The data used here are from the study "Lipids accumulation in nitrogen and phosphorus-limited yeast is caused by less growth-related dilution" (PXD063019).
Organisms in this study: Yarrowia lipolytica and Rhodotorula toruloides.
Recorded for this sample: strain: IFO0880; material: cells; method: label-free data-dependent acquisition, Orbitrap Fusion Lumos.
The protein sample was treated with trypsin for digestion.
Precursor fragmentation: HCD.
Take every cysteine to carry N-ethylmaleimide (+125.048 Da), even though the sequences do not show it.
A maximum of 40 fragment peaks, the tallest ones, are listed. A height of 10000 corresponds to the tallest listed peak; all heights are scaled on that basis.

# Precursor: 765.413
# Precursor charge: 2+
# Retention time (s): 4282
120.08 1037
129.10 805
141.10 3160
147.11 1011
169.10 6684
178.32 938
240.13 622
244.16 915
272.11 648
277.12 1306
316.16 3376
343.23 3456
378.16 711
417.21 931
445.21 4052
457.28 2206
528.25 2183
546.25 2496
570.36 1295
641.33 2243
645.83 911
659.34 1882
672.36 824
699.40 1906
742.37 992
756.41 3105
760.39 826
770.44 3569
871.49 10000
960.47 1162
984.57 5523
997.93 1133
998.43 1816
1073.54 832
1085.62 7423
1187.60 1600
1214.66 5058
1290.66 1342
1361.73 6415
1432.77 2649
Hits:
1) PAFETITAELNPVK	50%
2) PAFETITAEINPVK	50%
I/L variants: identical fragment masses.
Peak assignments (best match): immonium F (120.08) | y1-H2O (129.10) | a2 (141.10) | y1 (147.11) | b2 (169.10) | int(FE) (277.12) | b3 (316.16) | y3 (343.23) | int(FET) (378.16) | a4 (417.21) | b4 (445.21) | y4 (457.28) | b5-H2O (528.25) | b5 (546.25) | y5 (570.36) | b6-H2O (641.33) | b6 (659.34) | y12-H2O^2 (672.36) | y6 (699.40) | b7-H2O (742.37) | parent-H2O^2 (756.41) | b7 (760.39) | y7 (770.44) | y8 (871.49) | b9 (960.47) | y9 (984.57) | b10 (1073.54) | y10 (1085.62) | b11 (1187.60) | y11 (1214.66) | y12 (1361.73) | y13 (1432.77)